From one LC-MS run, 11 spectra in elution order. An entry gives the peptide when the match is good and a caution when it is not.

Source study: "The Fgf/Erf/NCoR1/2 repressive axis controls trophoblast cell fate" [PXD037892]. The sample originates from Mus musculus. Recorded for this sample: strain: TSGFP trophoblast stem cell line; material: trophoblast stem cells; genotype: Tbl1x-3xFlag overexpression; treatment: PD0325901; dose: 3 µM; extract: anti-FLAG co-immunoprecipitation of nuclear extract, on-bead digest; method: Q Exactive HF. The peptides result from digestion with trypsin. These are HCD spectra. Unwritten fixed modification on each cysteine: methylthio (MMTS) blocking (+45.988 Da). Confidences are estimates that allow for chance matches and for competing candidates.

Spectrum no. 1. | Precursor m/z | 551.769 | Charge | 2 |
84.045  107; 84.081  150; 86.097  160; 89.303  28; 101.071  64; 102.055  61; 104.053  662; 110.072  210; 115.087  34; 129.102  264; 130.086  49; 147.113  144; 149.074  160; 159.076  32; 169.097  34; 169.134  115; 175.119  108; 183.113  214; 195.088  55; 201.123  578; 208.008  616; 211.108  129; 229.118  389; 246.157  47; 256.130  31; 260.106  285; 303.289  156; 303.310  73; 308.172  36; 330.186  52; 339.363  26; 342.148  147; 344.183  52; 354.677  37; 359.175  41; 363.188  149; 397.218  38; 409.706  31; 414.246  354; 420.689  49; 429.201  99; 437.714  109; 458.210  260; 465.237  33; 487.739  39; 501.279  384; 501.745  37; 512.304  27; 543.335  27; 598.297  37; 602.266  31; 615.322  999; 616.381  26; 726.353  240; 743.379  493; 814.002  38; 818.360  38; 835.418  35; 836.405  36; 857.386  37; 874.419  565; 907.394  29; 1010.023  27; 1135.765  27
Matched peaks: 175.12 (y(1)+) | 246.16 (y(2)+) | 414.25 (y(4)+) | 501.28 (y(5)+) | 615.32 (y(6)+) | 743.38 (y(7)+) | 874.42 (y(8)+) | 437.71 (y(8)++) | 229.12 (b(2)+) | 602.27 (b(5)+) | 857.39 (b(8)+) | 397.22 (y(4)-NH3+) | 598.30 (y(6)-NH3+) | 726.35 (y(7)-NH3+) | 363.19 (y(7)-H2O++) | 429.20 (y(8)-NH3++) | 211.11 (b(2)-H2O+) | 342.15 (b(3)-H2O+) | 102.06 (a(1)+) | 201.12 (a(2)+) | 169.10 (internal PA) | 256.13 (internal SPA) | 260.11 (internal MQ) | 359.18 (internal VMQ) | 84.05 (E-H2O immonium) | 101.07 (Q immonium) | 104.05 (M immonium)
Putative peptide: EVMQNSPAAR
Conf.: secure, 99%
Intensity explained: 65%
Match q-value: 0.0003
From protein: AHNAK nucleoprotein (Ahnak, E9Q616)
Location: 37-46
Protein's organism: Mus musculus

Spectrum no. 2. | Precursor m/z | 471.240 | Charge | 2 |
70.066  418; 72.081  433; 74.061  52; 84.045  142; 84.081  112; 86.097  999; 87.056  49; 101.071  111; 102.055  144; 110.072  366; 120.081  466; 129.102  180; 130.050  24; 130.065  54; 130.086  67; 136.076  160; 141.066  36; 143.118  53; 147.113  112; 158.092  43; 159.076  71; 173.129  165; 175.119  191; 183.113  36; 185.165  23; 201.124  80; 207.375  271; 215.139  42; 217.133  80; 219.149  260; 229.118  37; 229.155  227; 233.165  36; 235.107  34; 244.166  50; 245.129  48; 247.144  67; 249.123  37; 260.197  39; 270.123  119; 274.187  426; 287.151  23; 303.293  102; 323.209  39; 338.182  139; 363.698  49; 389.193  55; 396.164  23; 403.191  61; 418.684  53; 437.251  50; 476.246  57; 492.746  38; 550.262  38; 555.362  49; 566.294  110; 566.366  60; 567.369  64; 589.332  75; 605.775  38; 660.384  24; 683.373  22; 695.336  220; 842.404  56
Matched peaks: 175.12 (y(1)+) | 338.18 (y(2)+) | 437.25 (y(3)+) | 566.29 (y(4)+) | 695.34 (y(5)+) | 842.40 (y(6)+) | 247.14 (b(2)+) | 158.09 (y(1)-NH3+) | 219.15 (a(2)+) | 72.08 (V immonium) | 84.05 (E-H2O immonium) | 102.06 (E immonium) | 120.08 (F immonium) | 136.08 (Y immonium)
Putative peptide: VFEEVYR
Conf.: probable, 90%
Intensity explained: 32%
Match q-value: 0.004
From protein: WD repeat-containing protein 76 (Wdr76, A6PWY4)
Location: 392-398
Protein's organism: Mus musculus

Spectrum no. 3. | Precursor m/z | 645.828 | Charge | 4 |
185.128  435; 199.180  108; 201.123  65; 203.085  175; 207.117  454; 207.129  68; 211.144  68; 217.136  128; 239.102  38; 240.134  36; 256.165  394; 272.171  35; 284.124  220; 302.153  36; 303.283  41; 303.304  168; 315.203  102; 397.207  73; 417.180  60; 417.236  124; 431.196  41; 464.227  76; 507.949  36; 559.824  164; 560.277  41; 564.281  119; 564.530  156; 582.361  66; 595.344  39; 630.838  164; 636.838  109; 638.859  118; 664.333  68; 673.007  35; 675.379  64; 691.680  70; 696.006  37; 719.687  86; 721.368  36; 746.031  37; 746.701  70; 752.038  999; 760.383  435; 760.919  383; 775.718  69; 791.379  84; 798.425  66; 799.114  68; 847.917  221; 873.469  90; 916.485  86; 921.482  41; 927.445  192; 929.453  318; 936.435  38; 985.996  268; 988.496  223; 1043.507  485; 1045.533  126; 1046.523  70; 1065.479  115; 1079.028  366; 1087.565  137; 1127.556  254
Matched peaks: 239.10 (y(2)+) | 927.45 (y(9)+) | 464.23 (y(9)++) | 791.38 (y(15)++) | 847.92 (y(16)++) | 929.45 (y(17)++) | 986.00 (y(18)++) | 1043.51 (y(19)++) | 696.01 (y(19)+++) | 1079.03 (y(20)++) | 719.69 (y(20)+++) | 1127.56 (y(21)++) | 752.04 (y(21)+++) | 775.72 (y(22)+++) | 185.13 (b(2)+) | 256.17 (b(3)+) | 240.13 (internal AAP) | 284.12 (internal PAD) | 397.21 (internal PADL)
Putative peptide: IAAAPADLYLRPGSEQPGRPGSHGY
Conf.: probable, 90%
Intensity explained: 48%
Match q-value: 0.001
From protein: Nuclear receptor corepressor 1 (Ncor1, Q60974)
Location: 1745-1769
Protein's organism: Mus musculus

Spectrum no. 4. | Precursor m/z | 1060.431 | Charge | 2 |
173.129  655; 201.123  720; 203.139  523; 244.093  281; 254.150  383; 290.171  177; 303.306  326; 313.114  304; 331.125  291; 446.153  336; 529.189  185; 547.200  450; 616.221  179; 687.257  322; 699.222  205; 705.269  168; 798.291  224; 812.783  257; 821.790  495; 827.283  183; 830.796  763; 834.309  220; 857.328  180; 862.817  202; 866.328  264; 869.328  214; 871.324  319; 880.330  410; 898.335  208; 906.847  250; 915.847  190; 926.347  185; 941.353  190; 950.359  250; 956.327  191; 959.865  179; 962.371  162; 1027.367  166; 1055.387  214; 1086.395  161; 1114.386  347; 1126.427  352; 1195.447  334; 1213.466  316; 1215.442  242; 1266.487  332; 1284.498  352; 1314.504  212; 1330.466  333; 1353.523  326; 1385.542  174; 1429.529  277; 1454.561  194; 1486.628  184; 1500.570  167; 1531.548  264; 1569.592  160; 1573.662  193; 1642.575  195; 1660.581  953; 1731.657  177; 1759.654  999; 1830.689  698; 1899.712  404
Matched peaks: 203.14 (y(2)+) | 290.17 (y(3)+) | 1486.63 (y(14)+) | 1573.66 (y(15)+) | 331.13 (b(3)+) | 446.15 (b(4)+) | 547.20 (b(5)+) | 705.27 (b(7)+) | 834.31 (b(8)+) | 962.37 (b(9)+) | 1531.55 (b(14)+) | 1660.58 (b(15)+) | 830.80 (b(15)++) | 1759.65 (b(16)+) | 880.33 (b(16)++) | 1830.69 (b(17)+) | 915.85 (b(17)++) | 313.11 (b(3)-H2O+) | 529.19 (b(5)-H2O+) | 616.22 (b(6)-H2O+) | 687.26 (b(7)-H2O+) | 1642.58 (b(15)-H2O+) | 821.79 (b(15)-H2O++) | 871.32 (b(16)-H2O++) | 906.85 (b(17)-H2O++) | 1899.71 (b(18)-H2O+) | 950.36 (b(18)-H2O++) | 1731.66 (a(16)+) | 173.13 (internal SL-CO) | 201.12 (internal SL) | 244.09 (internal QD)
Putative peptide: DSQDTSAEQSDHDDEVASLA
Conf.: secure, 99%
Intensity explained: 59%
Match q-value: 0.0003
From protein: Enhancer of mRNA-decapping protein 4 (Edc4, Q3UJB9)
Location: 875-894
Protein's organism: Mus musculus

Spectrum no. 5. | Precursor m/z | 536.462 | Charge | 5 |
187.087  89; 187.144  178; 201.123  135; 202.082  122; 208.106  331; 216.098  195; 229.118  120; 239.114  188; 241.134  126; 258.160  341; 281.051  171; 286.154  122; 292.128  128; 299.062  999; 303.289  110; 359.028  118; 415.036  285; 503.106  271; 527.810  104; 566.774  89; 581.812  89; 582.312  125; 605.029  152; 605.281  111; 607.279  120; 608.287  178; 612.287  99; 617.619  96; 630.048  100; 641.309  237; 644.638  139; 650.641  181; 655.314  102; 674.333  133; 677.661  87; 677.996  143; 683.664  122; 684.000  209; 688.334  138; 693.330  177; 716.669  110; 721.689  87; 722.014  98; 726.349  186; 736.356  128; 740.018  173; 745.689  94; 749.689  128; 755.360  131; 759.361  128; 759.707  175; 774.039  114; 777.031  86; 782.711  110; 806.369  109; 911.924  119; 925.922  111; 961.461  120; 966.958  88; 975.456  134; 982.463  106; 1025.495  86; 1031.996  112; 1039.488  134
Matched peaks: no assignments
Putative peptide: unassigned

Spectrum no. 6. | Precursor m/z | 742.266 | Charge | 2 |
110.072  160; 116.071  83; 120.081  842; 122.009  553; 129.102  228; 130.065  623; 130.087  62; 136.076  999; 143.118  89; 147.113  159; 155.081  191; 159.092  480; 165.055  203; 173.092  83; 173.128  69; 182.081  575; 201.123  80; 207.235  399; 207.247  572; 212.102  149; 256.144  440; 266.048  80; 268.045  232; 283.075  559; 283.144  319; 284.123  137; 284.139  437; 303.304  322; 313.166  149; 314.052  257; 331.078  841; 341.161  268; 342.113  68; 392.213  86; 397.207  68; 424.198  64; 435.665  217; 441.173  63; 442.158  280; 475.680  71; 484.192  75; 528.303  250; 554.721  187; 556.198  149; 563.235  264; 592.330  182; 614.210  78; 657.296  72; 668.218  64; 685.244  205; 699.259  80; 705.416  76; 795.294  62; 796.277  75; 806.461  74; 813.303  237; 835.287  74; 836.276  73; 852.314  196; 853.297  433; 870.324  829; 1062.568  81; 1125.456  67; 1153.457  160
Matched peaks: 182.08 (y(1)+) | 331.08 (y(2)+) | 614.21 (y(4)+) | 212.10 (b(2)+) | 441.17 (b(4)+) | 556.20 (b(5)+) | 685.24 (b(6)+) | 813.30 (b(7)+) | 870.32 (b(8)+) | 1153.46 (b(10)+) | 668.22 (b(6)-NH3+) | 795.29 (b(7)-H2O+) | 796.28 (b(7)-NH3+) | 852.31 (b(8)-H2O+) | 853.30 (b(8)-NH3+) | 1125.46 (a(10)+) | 341.16 (internal GPW) | 442.16 (internal PDND) | 699.26 (internal PDNDEQ) | 136.08 (Y immonium) | 159.09 (W immonium)
Putative peptide: NPDNDEQGPWCY
Conf.: secure, 99%
Intensity explained: 40%
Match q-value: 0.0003
From protein: Plasminogen (Plg, P20918)
Location: 154-165
Protein's organism: Mus musculus

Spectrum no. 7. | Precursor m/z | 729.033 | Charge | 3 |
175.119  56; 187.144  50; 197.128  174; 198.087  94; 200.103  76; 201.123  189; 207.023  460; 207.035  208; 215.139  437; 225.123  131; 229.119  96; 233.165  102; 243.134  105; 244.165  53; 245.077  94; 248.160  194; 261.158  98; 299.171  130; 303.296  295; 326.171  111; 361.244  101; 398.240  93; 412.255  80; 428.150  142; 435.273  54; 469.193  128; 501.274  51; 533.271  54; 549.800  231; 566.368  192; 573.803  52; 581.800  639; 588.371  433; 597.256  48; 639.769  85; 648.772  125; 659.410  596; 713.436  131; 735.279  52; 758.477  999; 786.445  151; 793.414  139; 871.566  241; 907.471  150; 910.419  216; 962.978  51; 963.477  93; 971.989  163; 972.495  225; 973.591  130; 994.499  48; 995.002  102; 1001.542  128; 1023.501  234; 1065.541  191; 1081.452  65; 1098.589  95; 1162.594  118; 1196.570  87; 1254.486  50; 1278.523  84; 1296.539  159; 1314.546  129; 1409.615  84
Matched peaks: 248.16 (y(2)+) | 361.24 (y(3)+) | 588.37 (y(6)+) | 659.41 (y(7)+) | 758.48 (y(8)+) | 871.57 (y(9)+) | 793.41 (y(15)++) | 907.47 (y(17)++) | 971.99 (y(18)++) | 243.13 (b(2)+) | 1314.55 (b(11)+) | 962.98 (y(18)-H2O++) | 963.48 (y(18)-NH3++) | 225.12 (b(2)-H2O+) | 469.19 (b(4)-H2O+) | 1081.45 (b(9)-H2O+) | 1296.54 (b(11)-H2O+) | 1409.62 (b(12)-H2O+) | 215.14 (a(2)+) | 201.12 (internal DL-CO) | 229.12 (internal DL) | 245.08 (internal ED) | 299.17 (internal AGGL) | 972.50 (y(18)++ iso1)
Putative peptide: ELEDLEGYQNTIVAGGLITK + a sodium ion in place of a proton (+21.982 Da) (site open)
Conf.: uncertain, 40%
Other contenders: other - uncertain, 60%

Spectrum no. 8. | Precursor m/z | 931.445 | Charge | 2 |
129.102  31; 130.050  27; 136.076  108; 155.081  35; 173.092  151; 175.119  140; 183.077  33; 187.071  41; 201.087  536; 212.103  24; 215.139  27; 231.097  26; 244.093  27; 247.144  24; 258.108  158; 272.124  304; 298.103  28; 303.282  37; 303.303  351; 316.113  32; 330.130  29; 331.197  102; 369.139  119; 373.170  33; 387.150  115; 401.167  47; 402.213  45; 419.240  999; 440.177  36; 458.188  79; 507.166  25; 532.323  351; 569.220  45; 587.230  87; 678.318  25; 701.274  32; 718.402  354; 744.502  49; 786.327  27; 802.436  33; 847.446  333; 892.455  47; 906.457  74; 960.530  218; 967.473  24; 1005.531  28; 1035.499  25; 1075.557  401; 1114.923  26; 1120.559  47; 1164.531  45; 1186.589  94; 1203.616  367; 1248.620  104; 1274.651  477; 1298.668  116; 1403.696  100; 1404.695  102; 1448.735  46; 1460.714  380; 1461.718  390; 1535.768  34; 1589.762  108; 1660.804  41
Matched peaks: 175.12 (y(1)+) | 419.24 (y(3)+) | 532.32 (y(4)+) | 718.40 (y(5)+) | 847.45 (y(6)+) | 960.53 (y(7)+) | 1075.56 (y(8)+) | 1203.62 (y(9)+) | 1274.65 (y(10)+) | 1403.70 (y(11)+) | 1460.71 (y(12)+) | 1589.76 (y(13)+) | 1660.80 (y(14)+) | 201.09 (b(2)+) | 272.12 (b(3)+) | 401.17 (b(4)+) | 458.19 (b(5)+) | 587.23 (b(6)+) | 786.33 (b(8)+) | 402.21 (y(3)-NH3+) | 1186.59 (y(9)-NH3+) | 183.08 (b(2)-H2O+) | 440.18 (b(5)-H2O+) | 569.22 (b(6)-H2O+) | 173.09 (a(2)+) | 373.17 (a(4)+) | 187.07 (internal EG) | 244.09 (internal QD) | 258.11 (internal AEG) | 298.10 (internal EGE-H2O) | 316.11 (internal EGE) | 330.13 (internal EAE) | 387.15 (internal EAEG) | 1404.70 (y(11)+ iso1) | 1461.72 (y(12)+ iso1)
Putative peptide: AEAEGEAQDIEWLPFR with an M+1 precursor
Conf.: secure, 99%
Intensity explained: 80%
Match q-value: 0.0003
From protein: MKIAA1803 protein (Zfp462, Q69ZA0)
Location: 31-46
Protein's organism: Mus musculus

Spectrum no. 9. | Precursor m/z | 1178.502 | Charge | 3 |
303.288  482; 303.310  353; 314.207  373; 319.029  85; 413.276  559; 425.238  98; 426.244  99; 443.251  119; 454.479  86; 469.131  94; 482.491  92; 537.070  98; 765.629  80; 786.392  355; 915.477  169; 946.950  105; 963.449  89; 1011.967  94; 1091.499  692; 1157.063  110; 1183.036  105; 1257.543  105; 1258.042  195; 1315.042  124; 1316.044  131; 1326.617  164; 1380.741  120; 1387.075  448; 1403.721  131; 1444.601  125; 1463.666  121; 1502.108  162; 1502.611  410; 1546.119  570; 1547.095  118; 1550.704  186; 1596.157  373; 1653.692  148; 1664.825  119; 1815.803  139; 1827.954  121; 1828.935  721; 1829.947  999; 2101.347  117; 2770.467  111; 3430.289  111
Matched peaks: 1326.62 (y(12)+) | 1463.67 (y(13)+) | 1550.70 (y(14)+) | 1183.04 (y(22)++) | 1257.54 (y(23)++) | 1315.04 (y(24)++) | 1387.08 (y(26)++) | 1444.60 (y(27)++) | 1502.11 (y(28)++) | 1596.16 (y(30)++) | 443.25 (b(4)+) | 425.24 (b(4)-H2O+) | 314.21 (a(3)+) | 1258.04 (y(23)++ iso1) | 1502.61 (y(28)++ iso1)
Putative peptide: EVITSDDGSDCGDATELDISHSFSGSLDELSER with an M+1 precursor
Conf.: probable, 90%
Intensity explained: 30%
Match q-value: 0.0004

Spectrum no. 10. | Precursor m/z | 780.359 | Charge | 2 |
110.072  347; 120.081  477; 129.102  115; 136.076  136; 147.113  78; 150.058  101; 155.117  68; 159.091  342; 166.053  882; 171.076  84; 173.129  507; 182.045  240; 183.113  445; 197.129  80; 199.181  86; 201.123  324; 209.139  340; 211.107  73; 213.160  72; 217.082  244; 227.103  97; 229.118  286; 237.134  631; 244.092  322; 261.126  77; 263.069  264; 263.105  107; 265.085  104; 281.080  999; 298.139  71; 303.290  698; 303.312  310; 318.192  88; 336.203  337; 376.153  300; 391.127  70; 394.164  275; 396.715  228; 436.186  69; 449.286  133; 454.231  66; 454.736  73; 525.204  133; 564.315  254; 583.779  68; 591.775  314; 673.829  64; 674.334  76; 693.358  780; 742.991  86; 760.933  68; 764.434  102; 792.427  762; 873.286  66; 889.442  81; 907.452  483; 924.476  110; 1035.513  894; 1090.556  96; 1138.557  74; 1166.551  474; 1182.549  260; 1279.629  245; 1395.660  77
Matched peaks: 166.05 (y(1)+) | 281.08 (y(2)+) | 394.16 (y(3)+) | 525.20 (y(4)+) | 237.13 (b(2)+) | 336.20 (b(3)+) | 449.29 (b(4)+) | 564.32 (b(5)+) | 693.36 (b(6)+) | 792.43 (b(7)+) | 396.72 (b(7)++) | 907.45 (b(8)+) | 454.23 (b(8)++) | 1035.51 (b(9)+) | 1166.55 (b(10)+) | 583.78 (b(10)++) | 1279.63 (b(11)+) | 217.08 (y(2)-CH4SO+) | 263.07 (y(2)-H2O+) | 376.15 (y(3)-H2O+) | 318.19 (b(3)-H2O+) | 889.44 (b(8)-H2O+) | 209.14 (a(2)+) | 764.43 (a(7)+) | 1138.56 (a(10)+) | 201.12 (internal LD-CO) | 213.16 (internal VL) | 229.12 (internal LD) | 244.09 (internal DQ) | 110.07 (H immonium) | 454.74 (b(8)++ iso1)
Putative peptide: HVVLDEVDQMLDM[Oxidation]
Conf.: secure, 99%
Intensity explained: 65%
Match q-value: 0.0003
From protein: Nucleolar RNA helicase 2 (Ddx21, Q9JIK5)
Location: 407-419
Protein's organism: Mus musculus

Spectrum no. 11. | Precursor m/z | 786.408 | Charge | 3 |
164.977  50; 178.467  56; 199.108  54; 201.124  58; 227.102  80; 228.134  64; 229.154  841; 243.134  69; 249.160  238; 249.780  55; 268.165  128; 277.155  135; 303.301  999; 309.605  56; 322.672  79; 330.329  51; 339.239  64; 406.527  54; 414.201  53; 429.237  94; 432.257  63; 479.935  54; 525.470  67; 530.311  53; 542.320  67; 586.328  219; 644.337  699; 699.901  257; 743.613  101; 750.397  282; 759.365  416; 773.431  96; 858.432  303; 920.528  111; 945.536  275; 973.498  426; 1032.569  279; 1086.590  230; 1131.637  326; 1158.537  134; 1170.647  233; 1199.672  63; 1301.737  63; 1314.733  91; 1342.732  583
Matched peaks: 432.26 (y(4)+) | 644.34 (y(6)+) | 322.67 (y(6)++) | 759.37 (y(7)+) | 858.43 (y(8)+) | 1158.54 (y(11)+) | 773.43 (b(7)+) | 1086.59 (b(10)+) | 1199.67 (b(11)+) | 750.40 (b(14)++) | 414.20 (internal LDNA)
Putative peptide: TRPFSAIAELLDNAVDPDVSAR
Conf.: probable, 90%
Intensity explained: 28%
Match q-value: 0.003
From protein: MORC family CW-type zinc finger protein 4 (Morc4, Q8BMD7)
Location: 48-69
Protein's organism: Mus musculus